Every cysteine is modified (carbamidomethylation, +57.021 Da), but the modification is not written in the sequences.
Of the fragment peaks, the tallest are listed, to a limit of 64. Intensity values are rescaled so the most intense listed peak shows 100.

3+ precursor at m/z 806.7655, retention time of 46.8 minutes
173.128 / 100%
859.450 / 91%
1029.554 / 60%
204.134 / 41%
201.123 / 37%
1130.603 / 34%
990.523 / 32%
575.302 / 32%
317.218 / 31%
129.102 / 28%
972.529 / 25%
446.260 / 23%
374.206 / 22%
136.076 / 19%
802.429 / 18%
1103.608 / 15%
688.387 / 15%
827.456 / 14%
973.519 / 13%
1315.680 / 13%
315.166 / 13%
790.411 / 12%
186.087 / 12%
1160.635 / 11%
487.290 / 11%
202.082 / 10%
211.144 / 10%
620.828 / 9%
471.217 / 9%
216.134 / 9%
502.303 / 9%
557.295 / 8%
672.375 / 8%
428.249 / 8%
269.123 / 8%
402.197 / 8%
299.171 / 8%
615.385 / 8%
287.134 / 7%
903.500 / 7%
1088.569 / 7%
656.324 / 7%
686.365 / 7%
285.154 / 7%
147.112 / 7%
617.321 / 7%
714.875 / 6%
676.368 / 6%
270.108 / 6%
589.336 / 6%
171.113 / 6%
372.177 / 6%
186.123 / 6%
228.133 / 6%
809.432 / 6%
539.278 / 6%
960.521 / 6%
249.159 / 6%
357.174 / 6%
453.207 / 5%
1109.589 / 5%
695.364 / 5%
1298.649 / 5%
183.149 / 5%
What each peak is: y1 +K = 147.112, y2 +G = 204.134, y3 +L = 317.218, y4 +E = 446.260, y5 +E = 575.302, y6 +I = 688.387, y7 +N = 802.429, y8 +G = 859.450, y9 +L = 972.529, y10 +G = 1029.554, y11 +T = 1130.603, y13 +GQ = 1315.680, y21++ = 1109.589, b2 +SL = 201.123, b3 +N = 315.166, b4 +S = 402.197, b6 +SK = 617.321, b8 +PL = 827.456, b9 +Y = 990.523, b10 +L = 1103.608, b11 +G = 1160.635, b13++ +QT = 695.364, y1-H2O = 129.102, y2-H2O = 186.123, y4-H2O = 428.249, y5-H2O = 557.295, y12-H2O++ = 620.828, y13-NH3 = 1298.649, b5-H2O = 471.217, b13-H2O++ = 686.365, a2 = 173.128, LG internal = 171.113, PL-CO internal = 183.149, GQ internal = 186.087, NS internal = 202.082, PL internal = 211.144, SK internal = 216.134, LN internal = 228.133, GQT-H2O internal = 269.123, LGN internal = 285.154, GQT internal = 287.134, LGQ internal = 299.171, NIE internal = 357.174, IEE internal = 372.177, PLY internal = 374.206, PLYL internal = 487.290, KPLY internal = 502.303, imm. Y = 136.076
Candidate: SLNSSKPLYLGQTGLGNIEELGK (99%)
Formula: C106H176N28O36
Precursor mass error: -2.3 ppm
Share of listed intensity explained: 88%
Backbone bonds with an ion: 19 of 22
Measured neutral mass: 2417.275 Da

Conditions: The sample: run type: standard. The data were collected using HCD fragmentation. No biological sample was used; the peptides were synthesised.